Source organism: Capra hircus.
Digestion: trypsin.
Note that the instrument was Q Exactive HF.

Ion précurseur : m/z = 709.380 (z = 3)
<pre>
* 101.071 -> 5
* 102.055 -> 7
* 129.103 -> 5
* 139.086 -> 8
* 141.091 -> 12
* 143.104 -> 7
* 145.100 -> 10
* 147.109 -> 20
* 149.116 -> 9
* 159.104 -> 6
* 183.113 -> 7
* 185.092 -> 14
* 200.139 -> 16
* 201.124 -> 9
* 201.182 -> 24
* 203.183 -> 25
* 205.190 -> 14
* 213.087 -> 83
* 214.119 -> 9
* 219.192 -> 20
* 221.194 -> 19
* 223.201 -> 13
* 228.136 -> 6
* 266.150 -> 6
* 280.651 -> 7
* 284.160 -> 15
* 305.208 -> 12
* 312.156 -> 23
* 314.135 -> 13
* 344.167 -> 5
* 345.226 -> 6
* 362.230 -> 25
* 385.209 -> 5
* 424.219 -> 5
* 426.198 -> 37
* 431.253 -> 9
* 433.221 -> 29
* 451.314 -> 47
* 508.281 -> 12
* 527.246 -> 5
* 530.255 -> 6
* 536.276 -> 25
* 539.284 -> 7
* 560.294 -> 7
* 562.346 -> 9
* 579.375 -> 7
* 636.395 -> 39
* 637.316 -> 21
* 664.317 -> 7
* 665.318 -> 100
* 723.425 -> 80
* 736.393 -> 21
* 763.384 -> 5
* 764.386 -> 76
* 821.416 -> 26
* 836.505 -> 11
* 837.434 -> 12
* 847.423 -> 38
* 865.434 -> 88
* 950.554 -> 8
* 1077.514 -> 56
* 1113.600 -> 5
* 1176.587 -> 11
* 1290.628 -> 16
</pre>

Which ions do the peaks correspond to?
y1 +K(itraq8) = 451.314 | y2 +Q = 579.375 | y3 +G = 636.395 | y4 +S = 723.425 | y5 +I = 836.505 | y6 +N = 950.554 | b1 +(itraq8)-G = 362.230 | b2 +C(pam) = 536.276 | b3 +E = 665.318 | b4 +V = 764.386 | b5 +T = 865.434 | b7 +PD = 1077.514 | b8 +V = 1176.587 | b9 +N = 1290.628 | y2-NH3 = 562.346 | b5-H2O = 847.423 | a2 = 508.281 | a3 = 637.316 | a4 = 736.393 | a5 = 837.434 | internal-VT-H2O = 183.113 | internal-PD-CO = 185.092 | internal-VT = 201.124 | internal-PD = 213.087 | internal-VN = 214.119 | internal-PDV = 312.156 | internal-TPD = 314.135 | internal-PDVN = 426.198 | imm(Q) = 101.071 | imm(E) = 102.055

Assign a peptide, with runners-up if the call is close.
(itraq8)-GC(pam)EVTPDVNISGQK(itraq8) [90%]

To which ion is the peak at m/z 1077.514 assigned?
The peak at m/z 1077.514 is b7: the first 7 residues (GCEVTPD), charge 1+.

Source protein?
PH domain-containing protein (A0A8C2NLL1), residues 452 to 465 (shared; other genes: 2).